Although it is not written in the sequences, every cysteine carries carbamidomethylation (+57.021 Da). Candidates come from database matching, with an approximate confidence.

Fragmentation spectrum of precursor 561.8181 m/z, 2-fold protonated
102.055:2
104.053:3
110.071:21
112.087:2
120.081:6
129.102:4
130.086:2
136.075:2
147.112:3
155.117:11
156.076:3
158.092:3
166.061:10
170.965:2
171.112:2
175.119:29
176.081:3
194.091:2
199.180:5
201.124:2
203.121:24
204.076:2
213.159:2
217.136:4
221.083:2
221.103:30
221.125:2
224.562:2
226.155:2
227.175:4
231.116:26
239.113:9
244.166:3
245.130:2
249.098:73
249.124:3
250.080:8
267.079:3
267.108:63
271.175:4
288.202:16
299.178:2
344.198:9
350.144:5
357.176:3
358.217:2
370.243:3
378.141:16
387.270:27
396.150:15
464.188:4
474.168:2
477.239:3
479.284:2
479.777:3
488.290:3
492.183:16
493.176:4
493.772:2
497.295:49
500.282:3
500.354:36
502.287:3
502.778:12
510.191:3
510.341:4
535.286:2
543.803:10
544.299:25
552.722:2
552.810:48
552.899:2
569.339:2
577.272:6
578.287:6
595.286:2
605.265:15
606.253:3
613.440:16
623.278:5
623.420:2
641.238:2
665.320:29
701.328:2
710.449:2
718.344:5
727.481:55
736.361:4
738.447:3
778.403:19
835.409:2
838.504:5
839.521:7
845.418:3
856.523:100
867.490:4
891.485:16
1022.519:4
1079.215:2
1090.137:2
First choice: EHENLIVLR
Reliability: 99%
Mods: none | Error: +2.1 ppm | Matched intensity: 63% | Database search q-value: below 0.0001
Explained peaks: 175.119 [y1], 288.202 [y2], 387.270 [y3], 500.354 [y4], 613.440 [y5], 727.481 [y6], 856.523 [y7], 497.295 [y8 2+], 267.108 [b2], 396.150 [b3], 510.191 [b4], 623.278 [b5], 736.361 [b6], 158.092 [y1-NH3], 271.175 [y2-NH3], 370.243 [y3-NH3], 710.449 [y6-NH3], 488.290 [y8-H2O 2+], 249.098 [b2-H2O], 378.141 [b3-H2O], 492.183 [b4-H2O], 605.265 [b5-H2O], 606.253 [b5-NH3], 718.344 [b6-H2O], 102.055 [a1], 239.113 [a2], 595.286 [a5], 552.810 [parent-H2O 2+], 199.180 [int. LI-CO], 213.159 [int. IV], 227.175 [int. LI], 357.176 [int. ENL], 110.071 [immonium H], 112.087 [immonium R-NH3]
Probably co-isolated: VMLLSTTSNR (2+), giving 231.116 [b2], 344.198 [b3], 477.239 [y4], 578.287 [y5], 665.320 [y6], 778.403 [y7], 891.485 [y8]

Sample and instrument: Sample origin: Marchantia polymorpha. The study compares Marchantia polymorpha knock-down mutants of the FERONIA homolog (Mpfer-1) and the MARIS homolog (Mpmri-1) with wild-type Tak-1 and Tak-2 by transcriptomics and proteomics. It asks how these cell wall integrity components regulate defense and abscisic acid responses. The sample: run type: fraction series; material: thallus with rhizoids; pooled conditions: Tak-1, Tak-2, Mpfer-1, Mpmri-1; extract: strong cation exchange fractionation; fraction: SCX fraction 8. Peptides were produced with trypsin as the protease. Mass spectrometer Q Exactive Plus, fragmentation HCD.